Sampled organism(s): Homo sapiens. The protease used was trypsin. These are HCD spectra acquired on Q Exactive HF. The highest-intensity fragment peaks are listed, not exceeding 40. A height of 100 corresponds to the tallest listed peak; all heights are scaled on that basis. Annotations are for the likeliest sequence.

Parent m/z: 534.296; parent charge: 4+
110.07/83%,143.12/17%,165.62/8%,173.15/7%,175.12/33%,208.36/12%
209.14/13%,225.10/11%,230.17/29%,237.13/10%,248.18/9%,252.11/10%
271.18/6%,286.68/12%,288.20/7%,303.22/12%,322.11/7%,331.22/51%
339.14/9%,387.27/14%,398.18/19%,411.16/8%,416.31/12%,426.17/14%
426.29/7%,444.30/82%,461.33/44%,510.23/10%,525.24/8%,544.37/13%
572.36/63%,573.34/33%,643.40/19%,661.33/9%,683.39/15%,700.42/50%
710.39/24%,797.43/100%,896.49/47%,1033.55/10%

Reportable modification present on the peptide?
Yes. What should be reported: a TMT 6/10/11-plex tag on the N-terminus.

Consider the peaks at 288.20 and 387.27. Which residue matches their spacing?
Subtraction gives 99.07, which matches the residue mass of valine (V) (99.07).

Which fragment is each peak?
y1+ at 175.12; y2+ at 288.20; y3+ at 387.27; y5+ at 573.34; y6+ at 710.39; y7+ at 797.43; y8+ at 896.49; y9+ at 1033.55; y12++ at 661.33; b1+ at 331.22; b2+ at 444.30; b3+ at 572.36; b4+ at 643.40; b5+ at 700.42; y2-NH3+ at 271.18; b2-H2O+ at 426.29; b5-NH3+ at 683.39; a1+ at 303.22; a2+ at 416.31; a3+ at 544.37; HV-CO internal at 209.14; SH internal at 225.10; HV internal at 237.13; NH internal at 252.11; SNH internal at 339.14; SHGE internal at 411.16; SSNH internal at 426.17; immonium H at 110.07; whole tag at 230.17

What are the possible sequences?
(+229.16)-TLQAGLSSNHVSHGEVLR
Certainty: very strong, 99%